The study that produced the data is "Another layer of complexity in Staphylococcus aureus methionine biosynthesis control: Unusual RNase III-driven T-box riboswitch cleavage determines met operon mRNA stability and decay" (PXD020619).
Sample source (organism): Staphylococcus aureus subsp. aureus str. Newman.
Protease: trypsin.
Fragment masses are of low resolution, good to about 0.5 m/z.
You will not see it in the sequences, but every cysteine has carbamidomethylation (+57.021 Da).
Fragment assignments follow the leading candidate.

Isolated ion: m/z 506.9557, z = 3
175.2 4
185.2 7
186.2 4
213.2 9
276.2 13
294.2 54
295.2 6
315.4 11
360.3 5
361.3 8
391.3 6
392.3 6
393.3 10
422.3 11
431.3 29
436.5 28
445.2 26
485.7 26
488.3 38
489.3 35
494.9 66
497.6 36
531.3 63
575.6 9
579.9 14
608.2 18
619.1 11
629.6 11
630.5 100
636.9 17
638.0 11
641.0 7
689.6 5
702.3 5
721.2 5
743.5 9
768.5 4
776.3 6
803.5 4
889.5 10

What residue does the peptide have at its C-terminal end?
The residue is lysine (K).

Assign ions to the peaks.
361.3 [y3] | 531.3 [y5] | 630.5 [y6] | 743.5 [y7] | 488.3 [y13³⁺] | 315.4 [b3] | 689.6 [b6] | 889.5 [b8] | 445.2 [b8²⁺] | 494.9 [b9²⁺] | 579.9 [b11²⁺] | 629.6 [b12²⁺] | 436.5 [b8-H2O²⁺]

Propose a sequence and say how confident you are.
GKELFNSLVAVVDK
ID confidence: very strong, 99%
Alternative assignments: nothing close